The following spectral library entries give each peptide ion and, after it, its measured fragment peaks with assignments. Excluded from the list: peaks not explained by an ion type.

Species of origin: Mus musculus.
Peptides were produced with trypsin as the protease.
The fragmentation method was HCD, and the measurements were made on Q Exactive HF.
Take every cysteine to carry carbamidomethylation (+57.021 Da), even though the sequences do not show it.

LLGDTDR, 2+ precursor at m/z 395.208
- 158.091;7.12 (y1-17)
- 175.119;50.73 (y1)
- 199.180;67.68 (a2)
- 227.175;10.44 (b2)
- 391.193;33.72 (y3)
- 506.216;3.95 (y4)
- 546.215;3.80 (y5-17)
- 563.241;100.00 (y5)
- 676.331;34.86 (y6)
Confidence in the match: near certain

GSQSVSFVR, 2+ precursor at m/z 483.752
- 120.081;69.39 (F immonium)
- 127.050;16.94 (b2-18)
- 145.061;19.96 (b2)
- 175.119;96.51 (y1)
- 257.160;15.75 (y2-17)
- 402.721;19.61 (y7-18^2)
- 508.287;100.00 (y4)
- 607.354;35.42 (y5)
- 694.387;88.59 (y6)
- 805.417;14.61 (y7-17)
Confidence in the match: near certain

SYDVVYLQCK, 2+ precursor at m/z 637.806
- 129.102;27.05 (y1-18)
- 130.086;14.49 (y1-17)
- 133.043;22.66 (C(cam) immonium)
- 136.075;78.47 (Y immonium)
- 147.112;22.90 (y1)
- 187.107;14.23 (internal-DV-28)
- 215.102;7.18 (internal-DV)
- 223.107;100.00 (a2)
- 235.144;8.06 (internal-VY-28)
- 242.149;6.29 (internal-LQ)
- 251.101;27.71 (b2)
- 263.138;7.89 (internal-VY)
- 279.096;13.23 (internal-YD)
- 307.142;29.61 (y2)
- 314.170;7.06 (internal-DVV)
- 366.128;65.82 (b3)
- 417.188;12.10 (y3-18)
- 418.172;15.16 (y3-17)
- 435.200;11.70 (y3)
- 465.198;6.31 (b4)
- 548.292;11.28 (y4)
- 711.353;26.29 (y5)
- 810.424;20.28 (y6)
- 909.479;6.76 (y7)
- 1024.513;13.83 (y8)
Confidence in the match: near certain

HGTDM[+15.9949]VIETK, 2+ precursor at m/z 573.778
- 129.102;63.92 (y1-18)
- 130.086;23.62 (y1-17)
- 147.112;46.14 (y1)
- 167.093;11.10 (a2)
- 195.087;69.78 (b2)
- 230.150;22.94 (y2-18)
- 243.134;5.62 (internal-IE)
- 248.160;100.00 (y2)
- 279.602;9.98 (b5^2)
- 296.135;5.88 (b3)
- 329.136;4.71 (b6^2)
- 359.191;35.79 (y3-18)
- 377.203;22.57 (y3)
- 411.161;18.84 (b4)
- 490.286;13.21 (y4)
- 494.199;6.24 (b5-64)
- 541.776;94.87 (prec-64^2)
- 558.195;19.68 (b5)
- 564.771;28.83 (prec-18^2)
- 589.357;3.93 (y5)
- 593.266;20.00 (b6-64)
- 629.267;11.19 (a6)
- 639.255;5.36 (b6-18)
- 657.264;37.04 (b6)
- 672.388;5.30 (y6-64)
- 706.349;16.37 (b7-64)
- 736.385;6.19 (y6)
- 742.355;6.06 (a7)
- 770.348;18.68 (b7)
- 835.392;20.61 (b8-64)
- 881.380;5.28 (b8-18)
- 899.389;19.30 (b8)
- 945.489;28.10 (y9-64)
- 952.467;7.34 (y8)
- 1009.483;21.51 (y9)
Confidence in the match: near certain

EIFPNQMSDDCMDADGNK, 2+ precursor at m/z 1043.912
- 120.081;83.30 (F immonium)
- 129.102;33.81 (y1-18)
- 130.086;8.73 (y1-17)
- 147.112;16.49 (y1)
- 184.107;14.67 (internal-PN-28)
- 212.102;75.44 (internal-PN)
- 215.138;100.00 (a2)
- 217.133;10.06 (internal-FP-28)
- 225.122;16.33 (b2-18)
- 243.107;15.27 (internal-NQ)
- 243.132;89.70 (b2)
- 245.127;7.72 (internal-FP)
- 261.155;12.07 (y2)
- 318.176;70.02 (y3)
- 340.160;94.48 (internal-PNQ)
- 359.169;9.16 (internal-FPN)
- 372.190;8.74 (b3-18)
- 390.200;7.56 (b3)
- 433.202;32.45 (y4)
- 471.200;25.07 (internal-PNQM)
- 487.226;14.66 (internal-FPNQ)
- 504.239;48.10 (y5)
- 619.266;29.15 (y6)
- 673.258;9.74 (internal-PNQMSD)
- 711.344;8.80 (b6-18)
- 734.761;7.05 (y13-18^2)
- 750.310;15.17 (y7)
- 840.306;6.94 (y15-18^2)
- 840.797;26.56 (y15-17^2)
- 849.311;80.62 (y15^2)
- 910.342;29.39 (y8)
- 914.336;8.79 (y16-17^2)
- 922.846;42.53 (y16^2)
- 1025.362;27.66 (y9)
- 1140.391;25.22 (y10)
- 1209.411;7.53 (y11-18)
- 1210.399;5.64 (y11-17)
- 1227.420;85.25 (y11)
- 1358.462;49.95 (y12)
- 1469.489;19.26 (y13-17)
- 1486.524;11.16 (y13)
- 1600.558;14.93 (y14)
- 1697.617;35.84 (y15)
Confidence in the match: near certain